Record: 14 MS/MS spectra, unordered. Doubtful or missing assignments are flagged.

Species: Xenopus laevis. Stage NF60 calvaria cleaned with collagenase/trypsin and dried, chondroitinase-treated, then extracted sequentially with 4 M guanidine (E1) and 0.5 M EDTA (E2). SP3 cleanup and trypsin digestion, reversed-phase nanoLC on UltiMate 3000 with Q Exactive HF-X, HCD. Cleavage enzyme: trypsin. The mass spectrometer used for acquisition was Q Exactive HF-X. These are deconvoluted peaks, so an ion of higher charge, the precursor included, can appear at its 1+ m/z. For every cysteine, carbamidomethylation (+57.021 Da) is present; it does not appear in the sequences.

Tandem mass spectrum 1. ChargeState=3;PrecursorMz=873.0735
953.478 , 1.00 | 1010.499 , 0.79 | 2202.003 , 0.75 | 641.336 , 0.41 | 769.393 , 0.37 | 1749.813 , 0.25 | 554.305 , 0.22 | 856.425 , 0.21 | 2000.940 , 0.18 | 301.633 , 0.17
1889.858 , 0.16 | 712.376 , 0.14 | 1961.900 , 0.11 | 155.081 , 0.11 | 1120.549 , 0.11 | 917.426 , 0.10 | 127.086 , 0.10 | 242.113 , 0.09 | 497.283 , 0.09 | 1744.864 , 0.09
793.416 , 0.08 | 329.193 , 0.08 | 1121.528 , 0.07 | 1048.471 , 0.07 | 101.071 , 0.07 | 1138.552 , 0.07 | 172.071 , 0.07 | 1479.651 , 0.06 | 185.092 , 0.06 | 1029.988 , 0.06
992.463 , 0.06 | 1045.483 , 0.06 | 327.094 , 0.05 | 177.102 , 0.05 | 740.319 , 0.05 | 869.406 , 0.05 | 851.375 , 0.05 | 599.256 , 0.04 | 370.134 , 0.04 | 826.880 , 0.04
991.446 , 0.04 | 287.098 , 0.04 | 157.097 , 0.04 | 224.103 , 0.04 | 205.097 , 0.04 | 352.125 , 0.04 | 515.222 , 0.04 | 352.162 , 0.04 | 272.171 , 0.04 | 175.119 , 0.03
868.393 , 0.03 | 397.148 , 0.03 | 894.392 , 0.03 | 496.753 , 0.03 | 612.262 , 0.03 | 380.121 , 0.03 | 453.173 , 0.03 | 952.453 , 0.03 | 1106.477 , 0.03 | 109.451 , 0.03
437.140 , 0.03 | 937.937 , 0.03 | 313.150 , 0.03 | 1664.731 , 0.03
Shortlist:
1. GFNGPSGPPGPPGSSGEQGPSGASGPAGPR - 99%
PTMs: none
Precursor error: +1.3 ppm
Bond coverage: 18 of 29
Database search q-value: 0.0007
Matched peaks: y11 = 953.48, y12 = 1010.50, y7 = 641.34, y9 = 769.39, y20 = 1749.81, y6 = 554.31, y10 = 856.43, y23 = 2000.94, y8 = 712.38, internal GP = 155.08, y13-H2O = 1120.55, internal GP-CO = 127.09, internal GPS = 242.11, y5 = 497.28, y3 = 329.19, y26^2 = 1121.53, imm(Q) = 101.07, y13 = 1138.55, internal NG = 172.07, b17 = 1479.65, internal PS = 185.09, y23-NH3^2 = 992.46, a2 = 177.10, b10-NH3 = 851.38, b7-H2O = 599.26, y19^2 = 826.88, internal PS-CO = 157.10, internal GPS-H2O = 224.10, b2 = 205.10, y2 = 272.17, y1 = 175.12, b10 = 868.39, y12-H2O^2 = 496.75, y22^2 = 952.45, internal PSGA = 313.15, b19 = 1664.73

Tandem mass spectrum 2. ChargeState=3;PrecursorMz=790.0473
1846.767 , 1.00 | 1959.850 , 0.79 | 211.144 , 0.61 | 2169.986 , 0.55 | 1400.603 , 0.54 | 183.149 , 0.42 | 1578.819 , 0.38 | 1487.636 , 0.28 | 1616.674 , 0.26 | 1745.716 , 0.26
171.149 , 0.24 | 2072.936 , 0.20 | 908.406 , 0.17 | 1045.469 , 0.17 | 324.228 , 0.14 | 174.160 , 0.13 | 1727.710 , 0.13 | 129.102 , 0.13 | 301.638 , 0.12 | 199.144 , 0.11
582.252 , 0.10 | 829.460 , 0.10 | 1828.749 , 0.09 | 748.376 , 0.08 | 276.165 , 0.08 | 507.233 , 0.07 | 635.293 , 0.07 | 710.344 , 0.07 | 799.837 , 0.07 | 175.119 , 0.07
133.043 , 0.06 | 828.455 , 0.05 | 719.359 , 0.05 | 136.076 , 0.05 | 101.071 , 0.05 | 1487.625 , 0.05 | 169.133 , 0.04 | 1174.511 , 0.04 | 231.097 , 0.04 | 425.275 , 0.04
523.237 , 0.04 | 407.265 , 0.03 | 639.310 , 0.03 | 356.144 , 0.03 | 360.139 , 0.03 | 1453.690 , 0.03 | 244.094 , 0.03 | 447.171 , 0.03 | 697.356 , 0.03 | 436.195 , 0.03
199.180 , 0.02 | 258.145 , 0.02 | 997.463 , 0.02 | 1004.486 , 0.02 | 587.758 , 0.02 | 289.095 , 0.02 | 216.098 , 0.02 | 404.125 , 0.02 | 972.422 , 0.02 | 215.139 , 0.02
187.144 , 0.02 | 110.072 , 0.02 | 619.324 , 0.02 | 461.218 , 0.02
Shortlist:
1. VVPLITEESPEEHCLQATCR - 99%
PTMs: only the fixed ones
Precursor error: +0.1 ppm
Bond coverage: 16 of 19
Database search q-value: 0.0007
Matched peaks: y15 = 1846.77, y16 = 1959.85, internal PL = 211.14, y18 = 2169.99, y11 = 1400.60, internal PL-CO = 183.15, y12 = 1487.64, y13 = 1616.67, y14 = 1745.72, a2 = 171.15, y17 = 2072.94, y7 = 908.41, y8 = 1045.47, internal PLI = 324.23, y14-H2O = 1727.71, b2 = 199.14, y15-H2O = 1828.75, y6 = 748.38, y4 = 507.23, y5 = 635.29, y13-H2O^2 = 799.84, y1 = 175.12, imm(C(cam)) = 133.04, imm(Q) = 101.07, y9 = 1174.51, internal TE = 231.10, internal PLIT = 425.28, y8^2 = 523.24, internal PEE = 356.14, internal TEE = 360.14, internal TEES = 447.17, y3 = 436.20, y9^2 = 587.76, internal IT = 215.14, internal IT-CO = 187.14, imm(H) = 110.07

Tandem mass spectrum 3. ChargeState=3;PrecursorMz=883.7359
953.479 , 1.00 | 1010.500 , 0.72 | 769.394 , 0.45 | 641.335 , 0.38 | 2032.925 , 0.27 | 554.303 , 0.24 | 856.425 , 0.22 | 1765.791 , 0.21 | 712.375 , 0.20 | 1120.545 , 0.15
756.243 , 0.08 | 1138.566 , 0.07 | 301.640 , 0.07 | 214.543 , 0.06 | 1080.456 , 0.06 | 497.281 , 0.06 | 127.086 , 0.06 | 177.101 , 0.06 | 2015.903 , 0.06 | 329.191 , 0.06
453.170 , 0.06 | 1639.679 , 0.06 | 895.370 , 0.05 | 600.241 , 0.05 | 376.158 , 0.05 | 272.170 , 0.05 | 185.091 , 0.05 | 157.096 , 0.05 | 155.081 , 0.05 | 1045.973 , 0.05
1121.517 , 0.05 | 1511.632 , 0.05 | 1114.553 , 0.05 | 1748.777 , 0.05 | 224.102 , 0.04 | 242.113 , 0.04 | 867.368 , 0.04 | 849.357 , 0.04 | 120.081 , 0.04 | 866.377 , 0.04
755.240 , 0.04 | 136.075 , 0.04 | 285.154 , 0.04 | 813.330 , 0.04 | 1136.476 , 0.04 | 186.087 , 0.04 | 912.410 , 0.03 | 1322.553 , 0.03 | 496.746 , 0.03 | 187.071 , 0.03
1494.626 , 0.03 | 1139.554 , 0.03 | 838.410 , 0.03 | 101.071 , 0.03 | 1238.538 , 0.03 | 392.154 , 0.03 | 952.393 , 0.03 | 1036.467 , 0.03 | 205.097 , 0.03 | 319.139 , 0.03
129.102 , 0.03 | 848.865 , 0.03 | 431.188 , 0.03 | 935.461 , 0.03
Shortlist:
1. QGISGNLDAPEGGLDAM(ox)MQVAVCGDK - 30%
2. QGISGNLDAPEGGLDAMM(ox)QVAVCGDK - 30%
3. something else - 40%
Matched peaks, assuming the first: b10 = 953.48, b9 = 856.43, b12-H2O = 1121.52, y10-H2O = 1136.48, b2 = 186.09, y12-H2O = 1322.55, b12 = 1139.55, b9-H2O = 838.41, a1 = 101.07, y16^2 = 848.87, b10-H2O = 935.46

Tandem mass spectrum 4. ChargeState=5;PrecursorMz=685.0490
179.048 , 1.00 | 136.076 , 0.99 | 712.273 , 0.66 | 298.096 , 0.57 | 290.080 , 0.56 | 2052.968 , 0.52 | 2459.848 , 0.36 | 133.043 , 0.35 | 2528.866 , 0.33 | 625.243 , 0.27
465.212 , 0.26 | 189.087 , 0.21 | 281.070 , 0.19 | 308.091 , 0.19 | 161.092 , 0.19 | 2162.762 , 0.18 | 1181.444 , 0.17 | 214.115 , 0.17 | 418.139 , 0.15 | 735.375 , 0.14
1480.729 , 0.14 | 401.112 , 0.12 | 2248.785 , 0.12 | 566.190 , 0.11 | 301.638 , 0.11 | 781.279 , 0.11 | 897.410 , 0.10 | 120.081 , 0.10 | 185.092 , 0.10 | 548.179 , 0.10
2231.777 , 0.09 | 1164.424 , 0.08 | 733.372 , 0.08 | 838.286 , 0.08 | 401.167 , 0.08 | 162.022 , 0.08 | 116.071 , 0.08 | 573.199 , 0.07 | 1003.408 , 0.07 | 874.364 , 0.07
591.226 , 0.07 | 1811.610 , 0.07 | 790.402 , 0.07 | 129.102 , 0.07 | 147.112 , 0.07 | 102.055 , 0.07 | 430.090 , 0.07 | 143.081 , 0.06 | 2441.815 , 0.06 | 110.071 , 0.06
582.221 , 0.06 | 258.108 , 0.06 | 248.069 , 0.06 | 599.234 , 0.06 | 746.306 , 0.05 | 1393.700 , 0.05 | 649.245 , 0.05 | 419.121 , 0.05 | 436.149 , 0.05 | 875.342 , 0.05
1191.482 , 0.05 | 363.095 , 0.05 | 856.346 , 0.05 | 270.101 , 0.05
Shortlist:
1. CHPDMEDGCQHFCHPSYGEDSYSCSCAK - 90%
PTMs: only the fixed ones
Precursor error: -0.2 ppm
Bond coverage: 8 of 27
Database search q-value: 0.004
Protein: Vitamin K-dependent protein Z (proz.L, A0A1L8HH14)
Taxon: Xenopus laevis
Matched peaks: imm(Y) = 136.08, y6 = 712.27, b2 = 298.10, b20 = 2459.85, a1 = 133.04, b21-H2O = 2528.87, y5 = 625.24, y4 = 465.21, imm(F) = 120.08, internal PS = 185.09, b14 = 1811.61, y1-H2O = 129.10, y1 = 147.11, imm(E) = 102.06, imm(H) = 110.07, internal HFCH = 582.22, internal SC = 248.07, internal PSYGED = 649.25, y7 = 875.34, a2 = 270.10

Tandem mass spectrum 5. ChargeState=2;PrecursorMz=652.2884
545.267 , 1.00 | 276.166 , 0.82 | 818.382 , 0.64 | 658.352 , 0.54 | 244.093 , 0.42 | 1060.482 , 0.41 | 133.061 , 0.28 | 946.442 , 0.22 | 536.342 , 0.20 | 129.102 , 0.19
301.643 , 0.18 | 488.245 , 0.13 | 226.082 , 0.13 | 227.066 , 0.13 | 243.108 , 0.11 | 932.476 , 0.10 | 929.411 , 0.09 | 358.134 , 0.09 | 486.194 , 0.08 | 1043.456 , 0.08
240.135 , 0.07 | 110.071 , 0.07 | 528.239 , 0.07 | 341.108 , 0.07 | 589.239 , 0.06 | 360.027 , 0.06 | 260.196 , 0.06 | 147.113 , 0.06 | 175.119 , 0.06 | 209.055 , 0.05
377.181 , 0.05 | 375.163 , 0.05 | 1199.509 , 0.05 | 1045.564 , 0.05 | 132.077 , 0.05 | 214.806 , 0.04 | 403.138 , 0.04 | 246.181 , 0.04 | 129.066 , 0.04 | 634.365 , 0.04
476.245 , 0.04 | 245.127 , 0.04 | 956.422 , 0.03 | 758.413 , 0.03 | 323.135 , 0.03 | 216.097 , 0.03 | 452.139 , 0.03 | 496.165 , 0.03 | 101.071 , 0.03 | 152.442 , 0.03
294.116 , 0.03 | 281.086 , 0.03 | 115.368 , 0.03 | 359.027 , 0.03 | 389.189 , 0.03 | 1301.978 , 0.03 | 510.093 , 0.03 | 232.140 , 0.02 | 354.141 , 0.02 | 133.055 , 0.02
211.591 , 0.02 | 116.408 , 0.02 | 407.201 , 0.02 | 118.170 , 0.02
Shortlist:
1. DQNQCLGPDTR - 99%
PTMs: only the fixed ones
Precursor error: -0.0 ppm
Bond coverage: 8 of 10
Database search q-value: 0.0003
Matched peaks: y5 = 545.27, y2 = 276.17, y7 = 818.38, y6 = 658.35, b2 = 244.09, y9 = 1060.48, y8 = 946.44, y4 = 488.25, b2-H2O = 226.08, b2-NH3 = 227.07, internal QN = 243.11, y8-NH3 = 929.41, b3 = 358.13, b4 = 486.19, y9-NH3 = 1043.46, y5-NH3 = 528.24, b3-NH3 = 341.11, y1 = 175.12, internal NQC = 403.14, a2 = 216.10, imm(Q) = 101.07

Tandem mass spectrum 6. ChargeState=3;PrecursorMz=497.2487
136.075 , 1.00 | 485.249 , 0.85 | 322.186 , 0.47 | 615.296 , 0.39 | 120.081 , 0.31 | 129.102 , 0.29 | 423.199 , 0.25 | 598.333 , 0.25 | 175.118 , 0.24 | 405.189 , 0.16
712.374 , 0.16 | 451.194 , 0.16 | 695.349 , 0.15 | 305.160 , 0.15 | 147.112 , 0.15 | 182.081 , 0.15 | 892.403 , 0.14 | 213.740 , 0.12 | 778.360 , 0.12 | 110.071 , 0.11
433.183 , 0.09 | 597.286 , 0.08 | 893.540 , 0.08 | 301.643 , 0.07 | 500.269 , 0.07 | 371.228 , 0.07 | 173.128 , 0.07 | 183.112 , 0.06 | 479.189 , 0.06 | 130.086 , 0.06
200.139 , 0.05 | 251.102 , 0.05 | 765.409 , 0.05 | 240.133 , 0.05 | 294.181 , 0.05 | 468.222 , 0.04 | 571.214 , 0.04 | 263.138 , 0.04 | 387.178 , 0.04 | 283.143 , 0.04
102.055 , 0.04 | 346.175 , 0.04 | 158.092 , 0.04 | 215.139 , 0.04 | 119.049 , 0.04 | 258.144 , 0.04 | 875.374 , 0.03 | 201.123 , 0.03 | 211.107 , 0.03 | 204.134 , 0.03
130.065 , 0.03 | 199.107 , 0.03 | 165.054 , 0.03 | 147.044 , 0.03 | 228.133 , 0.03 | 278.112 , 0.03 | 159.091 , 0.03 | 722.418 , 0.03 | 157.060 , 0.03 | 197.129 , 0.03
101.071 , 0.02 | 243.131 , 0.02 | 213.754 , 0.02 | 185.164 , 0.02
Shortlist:
1. KELEDYNIYFR - 99%
PTMs: none
Precursor error: -0.4 ppm
Bond coverage: 9 of 10
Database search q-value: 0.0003
Matched peaks: imm(Y) = 136.08, y3 = 485.25, y2 = 322.19, b5 = 615.30, imm(F) = 120.08, y4 = 598.33, y1 = 175.12, y5 = 712.37, y5-NH3 = 695.35, y2-NH3 = 305.16, b7 = 892.40, b6 = 778.36, b5-H2O = 597.29, b4 = 500.27, b3 = 371.23, internal NI-CO = 200.14, b2-H2O = 240.13, y3-NH3 = 468.22, imm(E) = 102.06, y1-NH3 = 158.09, b2 = 258.14, b7-NH3 = 875.37, internal NI = 228.13, internal YN = 278.11, y3^2 = 243.13

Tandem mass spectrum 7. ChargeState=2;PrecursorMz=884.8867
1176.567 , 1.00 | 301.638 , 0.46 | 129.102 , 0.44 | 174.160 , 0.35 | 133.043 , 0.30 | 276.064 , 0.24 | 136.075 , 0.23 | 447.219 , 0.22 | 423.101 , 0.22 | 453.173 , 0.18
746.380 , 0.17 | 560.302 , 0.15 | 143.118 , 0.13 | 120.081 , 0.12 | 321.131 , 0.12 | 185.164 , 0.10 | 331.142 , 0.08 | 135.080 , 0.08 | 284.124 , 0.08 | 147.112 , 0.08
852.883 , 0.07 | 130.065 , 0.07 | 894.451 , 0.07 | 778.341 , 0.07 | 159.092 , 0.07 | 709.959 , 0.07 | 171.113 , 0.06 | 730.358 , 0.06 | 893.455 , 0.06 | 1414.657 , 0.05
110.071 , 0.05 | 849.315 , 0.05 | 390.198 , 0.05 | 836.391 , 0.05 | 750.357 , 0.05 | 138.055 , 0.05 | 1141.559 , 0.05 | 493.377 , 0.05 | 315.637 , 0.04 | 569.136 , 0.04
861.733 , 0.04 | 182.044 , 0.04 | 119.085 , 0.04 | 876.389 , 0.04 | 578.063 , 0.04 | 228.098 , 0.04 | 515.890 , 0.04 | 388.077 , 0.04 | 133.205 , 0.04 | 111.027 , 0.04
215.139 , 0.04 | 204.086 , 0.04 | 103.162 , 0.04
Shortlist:
1. GICDM(ox)PGEFWLGNEK - 99%
PTMs: oxidation on M5
Precursor error: -0.4 ppm
Bond coverage: 9 of 14
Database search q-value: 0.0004
Matched peaks: y10 = 1176.57, y1-H2O = 129.10, imm(C(cam)) = 133.04, y4 = 447.22, internal CDM(ox) = 423.10, y6 = 746.38, y5 = 560.30, a2 = 143.12, imm(F) = 120.08, b3 = 331.14, internal PGE = 284.12, y1 = 147.11, prec-CH4SO^2 = 852.88, imm(W) = 159.09, b2 = 171.11, internal PGEFWL = 730.36, y7 = 893.46, y3 = 390.20

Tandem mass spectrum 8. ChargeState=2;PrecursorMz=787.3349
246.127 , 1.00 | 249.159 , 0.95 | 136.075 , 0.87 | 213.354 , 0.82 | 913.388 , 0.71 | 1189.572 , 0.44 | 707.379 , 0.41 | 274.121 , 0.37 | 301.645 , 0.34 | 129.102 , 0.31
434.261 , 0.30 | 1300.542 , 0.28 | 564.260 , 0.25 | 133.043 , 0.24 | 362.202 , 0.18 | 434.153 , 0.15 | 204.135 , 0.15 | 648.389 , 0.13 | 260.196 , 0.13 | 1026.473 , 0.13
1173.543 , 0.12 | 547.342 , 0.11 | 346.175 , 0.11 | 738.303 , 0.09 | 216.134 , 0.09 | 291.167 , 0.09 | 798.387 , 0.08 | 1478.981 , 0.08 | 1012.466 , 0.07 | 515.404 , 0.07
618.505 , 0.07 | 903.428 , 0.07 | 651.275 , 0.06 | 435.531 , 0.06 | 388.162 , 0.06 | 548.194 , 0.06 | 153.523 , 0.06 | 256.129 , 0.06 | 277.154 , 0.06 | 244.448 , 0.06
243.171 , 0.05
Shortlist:
1. CICNLGYESDASGK - 99%
PTMs: only the fixed ones
Precursor error: +0.3 ppm
Bond coverage: 8 of 13
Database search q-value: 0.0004
Matched peaks: a2 = 246.13, imm(Y) = 136.08, y9 = 913.39, b2 = 274.12, y1-H2O = 129.10, y12 = 1300.54, y6 = 564.26, a1 = 133.04, y4 = 362.20, b3 = 434.15, y2 = 204.14, y10 = 1026.47, y3 = 291.17, internal ICN = 388.16, b4 = 548.19

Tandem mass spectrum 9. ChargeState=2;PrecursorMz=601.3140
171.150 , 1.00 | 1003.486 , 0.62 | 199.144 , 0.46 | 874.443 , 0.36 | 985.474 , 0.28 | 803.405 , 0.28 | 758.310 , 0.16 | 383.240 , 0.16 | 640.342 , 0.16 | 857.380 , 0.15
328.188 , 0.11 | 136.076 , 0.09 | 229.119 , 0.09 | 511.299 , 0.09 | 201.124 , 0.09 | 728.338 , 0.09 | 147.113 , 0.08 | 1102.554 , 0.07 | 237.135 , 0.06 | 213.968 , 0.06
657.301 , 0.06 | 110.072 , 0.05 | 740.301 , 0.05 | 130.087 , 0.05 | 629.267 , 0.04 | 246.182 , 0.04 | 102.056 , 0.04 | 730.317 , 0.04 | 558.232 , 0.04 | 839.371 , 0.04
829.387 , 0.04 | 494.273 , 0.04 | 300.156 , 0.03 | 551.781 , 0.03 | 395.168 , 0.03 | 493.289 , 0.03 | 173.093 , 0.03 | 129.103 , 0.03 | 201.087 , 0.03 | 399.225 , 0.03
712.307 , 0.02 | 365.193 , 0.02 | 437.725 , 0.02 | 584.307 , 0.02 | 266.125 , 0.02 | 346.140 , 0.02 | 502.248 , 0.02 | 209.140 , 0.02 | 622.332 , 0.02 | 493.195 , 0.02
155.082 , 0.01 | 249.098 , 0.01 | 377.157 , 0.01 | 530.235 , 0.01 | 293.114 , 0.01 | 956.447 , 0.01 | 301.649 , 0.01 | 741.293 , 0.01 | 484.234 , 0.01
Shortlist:
1. VVEAYEQHVK - 99%
PTMs: none
Precursor error: -0.4 ppm
Bond coverage: 9 of 9
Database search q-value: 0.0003
Matched peaks: a2 = 171.15, y8 = 1003.49, b2 = 199.14, y7 = 874.44, y8-H2O = 985.47, y6 = 803.41, y3 = 383.24, y5 = 640.34, b3 = 328.19, imm(Y) = 136.08, internal VE = 229.12, y4 = 511.30, internal VE-CO = 201.12, y1 = 147.11, y9 = 1102.55, internal HV = 237.14, imm(H) = 110.07, y1-NH3 = 130.09, y2 = 246.18, imm(E) = 102.06, internal YEQH = 558.23, y4-NH3 = 494.27, internal VEA = 300.16, y9^2 = 551.78, internal EQH = 395.17, y4-H2O = 493.29, internal EA-CO = 173.09, y1-H2O = 129.10, internal EA = 201.09, b4 = 399.23, internal QHV = 365.19, y7^2 = 437.73, internal QH = 266.13, y8^2 = 502.25, internal HV-CO = 209.14, y5-H2O = 622.33, internal EAYE = 493.20, internal EQH-H2O = 377.16, internal YE = 293.11, b8 = 956.45

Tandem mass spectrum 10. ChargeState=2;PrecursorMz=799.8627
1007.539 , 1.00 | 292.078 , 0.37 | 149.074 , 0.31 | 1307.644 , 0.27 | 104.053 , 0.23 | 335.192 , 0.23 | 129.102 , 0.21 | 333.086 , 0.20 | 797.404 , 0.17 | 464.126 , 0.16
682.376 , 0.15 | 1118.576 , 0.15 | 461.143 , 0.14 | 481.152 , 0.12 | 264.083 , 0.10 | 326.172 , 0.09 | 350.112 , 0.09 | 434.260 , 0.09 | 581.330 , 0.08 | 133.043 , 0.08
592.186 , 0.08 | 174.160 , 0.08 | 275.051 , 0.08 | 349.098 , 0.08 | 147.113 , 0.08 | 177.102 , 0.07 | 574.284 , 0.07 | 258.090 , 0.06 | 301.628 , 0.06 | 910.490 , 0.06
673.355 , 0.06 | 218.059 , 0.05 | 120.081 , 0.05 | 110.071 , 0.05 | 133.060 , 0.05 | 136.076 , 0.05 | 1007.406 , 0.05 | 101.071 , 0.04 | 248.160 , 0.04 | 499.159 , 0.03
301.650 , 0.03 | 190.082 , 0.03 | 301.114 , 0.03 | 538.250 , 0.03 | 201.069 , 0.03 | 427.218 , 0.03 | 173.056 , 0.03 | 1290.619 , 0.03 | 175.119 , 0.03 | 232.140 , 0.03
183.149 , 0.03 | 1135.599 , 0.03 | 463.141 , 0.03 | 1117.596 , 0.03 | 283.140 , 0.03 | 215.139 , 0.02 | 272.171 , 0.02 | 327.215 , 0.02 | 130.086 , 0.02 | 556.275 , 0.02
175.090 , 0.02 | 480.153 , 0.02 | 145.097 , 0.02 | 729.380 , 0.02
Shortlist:
1. MCGDQPIDTFVSTK - 99%
PTMs: only the fixed ones
Precursor error: -0.5 ppm
Bond coverage: 12 of 13
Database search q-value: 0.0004
Protein: Matrix metalloproteinase-18-like (LOC108699276, A0A1L8FB35)
Taxon: Xenopus laevis
Matched peaks: y9 = 1007.54, b2 = 292.08, y12 = 1307.64, imm(M) = 104.05, y3 = 335.19, y1-H2O = 129.10, internal CGD = 333.09, y7 = 797.40, b4 = 464.13, y6 = 682.38, y10-NH3 = 1118.58, internal CGDQ = 461.14, a2 = 264.08, internal PID = 326.17, y4 = 434.26, y5 = 581.33, imm(C(cam)) = 133.04, b5 = 592.19, b3 = 349.10, y1 = 147.11, internal PIDTF = 574.28, y8 = 910.49, internal PIDTFV = 673.36, internal CG = 218.06, imm(F) = 120.08, imm(Q) = 101.07, y2 = 248.16, internal GDQ = 301.11, internal PIDT = 427.22, internal GD = 173.06, y12-NH3 = 1290.62, y10 = 1135.60, y10-H2O = 1117.60, y1-NH3 = 130.09

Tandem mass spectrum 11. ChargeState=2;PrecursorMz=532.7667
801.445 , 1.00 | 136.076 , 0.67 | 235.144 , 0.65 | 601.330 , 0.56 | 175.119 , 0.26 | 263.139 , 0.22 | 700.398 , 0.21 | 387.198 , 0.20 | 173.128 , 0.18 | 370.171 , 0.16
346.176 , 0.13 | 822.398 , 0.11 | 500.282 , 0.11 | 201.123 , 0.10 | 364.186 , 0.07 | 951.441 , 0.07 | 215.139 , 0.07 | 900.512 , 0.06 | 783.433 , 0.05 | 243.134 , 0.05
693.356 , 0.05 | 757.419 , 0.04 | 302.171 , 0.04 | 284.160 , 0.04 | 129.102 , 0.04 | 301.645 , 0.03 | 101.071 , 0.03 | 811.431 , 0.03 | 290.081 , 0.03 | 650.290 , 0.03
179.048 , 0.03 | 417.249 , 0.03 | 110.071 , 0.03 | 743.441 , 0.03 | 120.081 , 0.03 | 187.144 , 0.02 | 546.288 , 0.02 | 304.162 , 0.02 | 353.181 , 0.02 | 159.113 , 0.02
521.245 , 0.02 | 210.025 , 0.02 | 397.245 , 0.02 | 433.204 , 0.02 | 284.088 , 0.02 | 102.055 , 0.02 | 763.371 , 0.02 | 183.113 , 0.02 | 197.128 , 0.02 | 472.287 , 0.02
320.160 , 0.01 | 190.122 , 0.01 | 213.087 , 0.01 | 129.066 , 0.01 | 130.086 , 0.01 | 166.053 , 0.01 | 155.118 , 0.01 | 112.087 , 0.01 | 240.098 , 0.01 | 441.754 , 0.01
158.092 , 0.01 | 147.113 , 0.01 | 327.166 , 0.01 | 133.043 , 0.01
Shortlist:
1. IEEFLEER - 90%
PTMs: none
Precursor error: +0.2 ppm
Bond coverage: 7 of 7
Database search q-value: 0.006
Matched peaks: y1 = 175.12, y6 = 822.40, y7 = 951.44, a2 = 215.14, b2 = 243.13, y5 = 693.36, imm(F) = 120.08, y4 = 546.29, y2 = 304.16, y3 = 433.20, imm(E) = 102.06, imm(R-NH3) = 112.09, y1-NH3 = 158.09

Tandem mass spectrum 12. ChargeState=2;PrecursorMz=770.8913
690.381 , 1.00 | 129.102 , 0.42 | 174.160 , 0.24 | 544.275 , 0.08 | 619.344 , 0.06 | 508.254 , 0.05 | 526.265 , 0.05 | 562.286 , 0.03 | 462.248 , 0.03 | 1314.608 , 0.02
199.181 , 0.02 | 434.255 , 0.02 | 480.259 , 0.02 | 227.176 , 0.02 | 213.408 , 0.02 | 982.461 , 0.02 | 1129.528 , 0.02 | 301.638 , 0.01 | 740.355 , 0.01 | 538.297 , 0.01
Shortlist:
1. LLANFNQSDLYSR - 90%
PTMs: none
Precursor error: -0.1 ppm
Bond coverage: 5 of 12
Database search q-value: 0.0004
Protein: Alpha-2-antiplasmin isoform X1 (serpinf2.L, A0A1L8HD88)
Taxon: Xenopus laevis
Matched peaks: y11 = 1314.61, a2 = 199.18, b2 = 227.18, y8 = 982.46, y9 = 1129.53, y6 = 740.36, y4 = 538.30

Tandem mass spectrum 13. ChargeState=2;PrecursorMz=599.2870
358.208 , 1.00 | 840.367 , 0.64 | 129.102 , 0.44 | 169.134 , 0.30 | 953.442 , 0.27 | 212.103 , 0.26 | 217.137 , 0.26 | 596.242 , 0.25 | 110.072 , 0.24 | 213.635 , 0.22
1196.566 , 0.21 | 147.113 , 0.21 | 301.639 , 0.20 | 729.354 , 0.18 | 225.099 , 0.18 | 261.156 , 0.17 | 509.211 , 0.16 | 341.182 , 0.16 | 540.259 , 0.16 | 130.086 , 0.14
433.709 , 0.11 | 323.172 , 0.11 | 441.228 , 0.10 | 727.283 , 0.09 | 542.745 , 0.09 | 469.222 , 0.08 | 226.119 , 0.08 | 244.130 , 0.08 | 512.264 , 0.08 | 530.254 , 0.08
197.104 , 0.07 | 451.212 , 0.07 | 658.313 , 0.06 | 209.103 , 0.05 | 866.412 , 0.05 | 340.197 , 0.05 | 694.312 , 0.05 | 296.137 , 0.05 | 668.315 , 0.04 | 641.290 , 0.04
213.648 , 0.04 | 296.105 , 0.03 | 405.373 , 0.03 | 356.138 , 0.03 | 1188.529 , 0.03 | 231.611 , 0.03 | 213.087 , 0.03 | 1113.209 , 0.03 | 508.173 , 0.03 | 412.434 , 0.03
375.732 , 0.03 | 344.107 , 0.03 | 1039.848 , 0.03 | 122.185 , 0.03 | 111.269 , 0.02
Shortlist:
1. LMSHAQGDPNK - 99%
PTMs: none
Precursor error: -1.1 ppm
Bond coverage: 9 of 10
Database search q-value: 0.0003
Matched peaks: y3 = 358.21, b8 = 840.37, y1-H2O = 129.10, y9 = 953.44, internal PN = 212.10, a2 = 217.14, imm(H) = 110.07, y1 = 147.11, y7 = 729.35, internal SH = 225.10, y2 = 261.16, y3-NH3 = 341.18, b5 = 540.26, y1-NH3 = 130.09, y8^2 = 433.71, a4 = 441.23, y10^2 = 542.75, b4 = 469.22, y2-NH3 = 244.13, a5 = 512.26, y5 = 530.25, internal SH-CO = 197.10, b4-H2O = 451.21, y6 = 658.31, internal HA = 209.10, y8 = 866.41, y3-H2O = 340.20, internal SHA = 296.14, b6 = 668.32, y6-NH3 = 641.29, internal MSH = 356.14, internal DP = 213.09

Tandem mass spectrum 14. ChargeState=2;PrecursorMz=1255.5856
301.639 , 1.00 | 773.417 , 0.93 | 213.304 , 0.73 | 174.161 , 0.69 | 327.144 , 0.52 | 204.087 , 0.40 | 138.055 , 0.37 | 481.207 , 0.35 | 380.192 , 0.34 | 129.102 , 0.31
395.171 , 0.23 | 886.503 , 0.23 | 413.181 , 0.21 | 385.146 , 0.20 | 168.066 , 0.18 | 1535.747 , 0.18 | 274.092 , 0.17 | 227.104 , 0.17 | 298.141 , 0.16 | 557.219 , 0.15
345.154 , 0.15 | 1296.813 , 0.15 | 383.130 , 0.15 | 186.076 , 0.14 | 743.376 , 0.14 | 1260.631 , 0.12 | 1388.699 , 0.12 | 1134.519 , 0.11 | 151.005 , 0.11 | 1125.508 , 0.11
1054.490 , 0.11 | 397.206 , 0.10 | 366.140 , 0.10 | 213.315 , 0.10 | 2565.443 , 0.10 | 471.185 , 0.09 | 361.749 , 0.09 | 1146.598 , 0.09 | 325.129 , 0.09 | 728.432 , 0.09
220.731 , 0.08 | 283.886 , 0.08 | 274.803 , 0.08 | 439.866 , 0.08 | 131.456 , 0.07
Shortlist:
1. SSLGCQNDLFQNMELPGETLTR - 90%
PTMs: only the fixed ones
Precursor error: -0.4 ppm
Bond coverage: 6 of 21
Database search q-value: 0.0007
Protein: Plasma kallikrein B1 isoform X1 (klkb1.L, A0A8J1M5A3)
Taxon: Xenopus laevis
Matched peaks: y7 = 773.42, y8 = 886.50, y13 = 1535.75, y11 = 1260.63, y12 = 1388.70, y10 = 1146.60